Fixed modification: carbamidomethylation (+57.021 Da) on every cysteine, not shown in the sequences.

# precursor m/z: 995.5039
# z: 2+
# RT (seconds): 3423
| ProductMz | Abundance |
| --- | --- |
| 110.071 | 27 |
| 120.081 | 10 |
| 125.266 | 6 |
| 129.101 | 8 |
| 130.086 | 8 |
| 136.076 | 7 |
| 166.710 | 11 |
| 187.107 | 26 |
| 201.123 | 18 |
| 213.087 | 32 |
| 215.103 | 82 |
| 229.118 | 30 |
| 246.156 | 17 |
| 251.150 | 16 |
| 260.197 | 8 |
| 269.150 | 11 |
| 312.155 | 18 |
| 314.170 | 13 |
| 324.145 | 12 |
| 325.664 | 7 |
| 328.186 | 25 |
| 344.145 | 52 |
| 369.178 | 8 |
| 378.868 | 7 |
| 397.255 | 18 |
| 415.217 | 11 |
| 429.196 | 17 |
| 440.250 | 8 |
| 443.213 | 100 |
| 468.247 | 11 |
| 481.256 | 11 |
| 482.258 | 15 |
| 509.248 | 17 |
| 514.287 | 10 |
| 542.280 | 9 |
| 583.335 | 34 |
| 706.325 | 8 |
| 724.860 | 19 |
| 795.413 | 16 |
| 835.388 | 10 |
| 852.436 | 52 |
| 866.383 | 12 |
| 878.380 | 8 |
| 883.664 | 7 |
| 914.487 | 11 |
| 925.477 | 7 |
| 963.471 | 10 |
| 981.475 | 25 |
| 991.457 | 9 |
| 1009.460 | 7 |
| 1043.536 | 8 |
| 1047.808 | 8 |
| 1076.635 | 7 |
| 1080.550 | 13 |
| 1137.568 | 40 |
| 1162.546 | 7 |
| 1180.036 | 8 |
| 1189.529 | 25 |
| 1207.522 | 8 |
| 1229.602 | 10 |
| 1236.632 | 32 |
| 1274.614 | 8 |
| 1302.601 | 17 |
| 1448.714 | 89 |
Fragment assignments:
ion	m/z
y2 +LK	260.197
y3 +H	397.255
y4 +W	583.335
y6 +PD	795.413
y7 +G	852.436
y8 +Q(deam)	981.475
y9 +V	1080.550
y10 +G	1137.568
y11 +V	1236.632
y13 +PD	1448.714
y13 2+	724.860
b2 +VD	215.103
b3 +I	328.186
b4 +D	443.213
b5 +V	542.280
y1-H2O	129.101
y1-NH3	130.086
y8-H2O	963.471
b13-H2O	1274.614
a2	187.107
a4	415.217
a5	514.287
int(DI-CO)	201.123
int(PD)	213.087
int(DI)	229.118
int(HL)	251.150
int(DVP)	312.155
int(WH)	324.145
int(DID)	344.145
int(PDVG)	369.178
int(PDVGV)	468.247
imm H	110.071
Possible identities:
1. VDIDVPDVGVQ(deam)GPDWHLK [99%]
Chemical formula: C90H136N22O29
Monoisotopic mass: 1988.9844 Da
Mass error: +4.5 ppm
Taxon: Homo sapiens

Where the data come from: Biological source: Homo sapiens. Experimental condition: clinical group: histologically normal; time: adult; material: lung; extract: basic reversed-phase peptide fractionation; method: basic reversed-phase fractionation, LTQ Orbitrap Velos; fraction: 09. Fragmented by HCD.